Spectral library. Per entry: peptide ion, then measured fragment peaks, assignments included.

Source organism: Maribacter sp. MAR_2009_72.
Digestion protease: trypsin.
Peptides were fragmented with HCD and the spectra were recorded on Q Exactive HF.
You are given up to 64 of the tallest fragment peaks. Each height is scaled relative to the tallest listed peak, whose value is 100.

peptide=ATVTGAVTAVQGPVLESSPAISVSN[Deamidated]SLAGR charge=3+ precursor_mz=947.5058
214.119 13
232.141 10 y2
244.094 8
254.150 15 b3-H2O
282.181 10 int. PAI
329.147 15
337.189 8
412.221 10 b5-H2O
476.215 8
477.223 9
483.258 23 b6-H2O
496.281 9
501.266 12 b6
503.294 56 y5
582.328 24 b7-H2O
583.324 7
584.306 7
586.819 14 y12²⁺
600.339 19 b7
618.319 25 y6
624.337 8
652.341 8
653.365 8
665.369 9
670.352 10
671.375 7
683.383 11 b8-H2O
705.352 68 y7
736.405 8
754.410 25 b9-H2O
765.389 10
772.427 11 b9
779.391 21
804.424 22 y8
853.485 8 b10-H2O
871.493 12 b10
891.452 80 y9
939.479 9
979.522 9
980.507 8
981.542 8 b11-H2O
999.555 8 b11
1004.538 25 y10
1051.559 8
1056.575 11 b12
1063.518 7
1075.587 10 y11
1171.661 14
1172.629 100 y12
1187.640 12
1188.639 24
1189.642 29
1220.671 11
1252.700 9 b14
1259.660 21 y13
1301.686 8
1302.684 16
1303.689 24
1311.684 10
1346.696 33 y14
1416.779 8
1424.767 8
1475.735 18 y15
1588.824 8 y16
Probability: 90%
Competing matches: ATVTGAVATVQGPVLESSPAISVSN[Deamidated]SLAGR (5%)